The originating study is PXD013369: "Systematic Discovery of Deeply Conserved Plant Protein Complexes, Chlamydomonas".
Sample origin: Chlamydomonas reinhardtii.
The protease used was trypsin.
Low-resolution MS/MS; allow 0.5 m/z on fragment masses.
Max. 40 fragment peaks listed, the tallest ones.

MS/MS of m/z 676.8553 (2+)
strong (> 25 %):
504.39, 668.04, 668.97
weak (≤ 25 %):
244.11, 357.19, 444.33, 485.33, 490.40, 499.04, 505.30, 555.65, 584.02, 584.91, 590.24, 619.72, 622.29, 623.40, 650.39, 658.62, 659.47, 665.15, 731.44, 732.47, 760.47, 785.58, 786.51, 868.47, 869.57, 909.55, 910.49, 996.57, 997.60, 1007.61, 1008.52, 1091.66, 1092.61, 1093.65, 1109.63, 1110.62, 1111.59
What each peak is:
y4 444.33
y7 +GMV 731.44
y8 +H 868.47
y9 +Q 996.57
y10 +L 1109.63
y11²⁺ +G 584.02
b4 485.33
b5 +H 622.29
b8 +GMV 909.55
y10-H2O 1091.66
b2 or y2 244.11
y10²⁺ or b10²⁺ 555.65
y10-NH3 or b10-NH3 1092.61
parent-H2O²⁺ 668.04
y7+i 732.47
y8+i 869.57
y10+i 1110.62
Rank 1: WGLQHGMVSLPK, probability 99%
Mods: none
Precursor mass error: -8.1 ppm
Matched intensity: 47%
Backbone bonds with an ion: 6 of 11
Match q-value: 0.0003
Organism: Chlamydomonas reinhardtii
Neutral mass: 1351.696 Da